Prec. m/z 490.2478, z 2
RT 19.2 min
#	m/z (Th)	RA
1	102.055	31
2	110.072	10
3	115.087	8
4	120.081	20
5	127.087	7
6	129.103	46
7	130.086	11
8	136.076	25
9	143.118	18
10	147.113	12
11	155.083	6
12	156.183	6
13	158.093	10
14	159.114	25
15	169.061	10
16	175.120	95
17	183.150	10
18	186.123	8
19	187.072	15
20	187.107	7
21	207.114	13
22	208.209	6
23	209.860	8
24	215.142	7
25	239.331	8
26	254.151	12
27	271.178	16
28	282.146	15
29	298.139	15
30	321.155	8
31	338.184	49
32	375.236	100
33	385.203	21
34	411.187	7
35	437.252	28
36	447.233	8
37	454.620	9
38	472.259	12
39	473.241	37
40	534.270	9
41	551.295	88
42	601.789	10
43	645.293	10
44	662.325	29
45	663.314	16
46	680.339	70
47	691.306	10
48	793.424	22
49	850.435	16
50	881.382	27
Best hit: EGLDQVYR, 0.98
Chemical formula: C42H66N12O15; Theoretical neutral mass: 978.4771 Da; Precursor error: +4.1 ppm; Share of listed intensity explained: 40%; Bonds covered: 5 of 7; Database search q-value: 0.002; From protein: Nuclease SbcCD subunit D (sbcD, A0A6N7ISB3); Protein positions: 313-320; Observed mass: 978.481 Da; Order not fixed by the main ion series: E1-G2, D4-Q5
Explained peaks: 102.06 (a_1), 136.08 (imm. Y), 158.09 (y_1-NH3), 169.06 (b_2-H2O), 175.12 (y_1), 187.07 (b_2), 282.15 (b_3-H2O), 321.16 (y_2-NH3), 338.18 (y_2), 437.25 (y_3), 662.33 (y_5-H2O), 663.31 (y_5-NH3), 680.34 (y_5), 793.42 (y_6)

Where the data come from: The analysed material came from Desulfofundulus sp. TPOSR. Experimental condition: strain: TPOSR (DSM 110707); genome: GCF_011393055.1; material: cells; treatment: lactate (20 mM) as electron donor; time: mid-exponential phase. Cleavage enzyme: trypsin. Instrument = Orbitrap Exploris 480; fragmentation = HCD.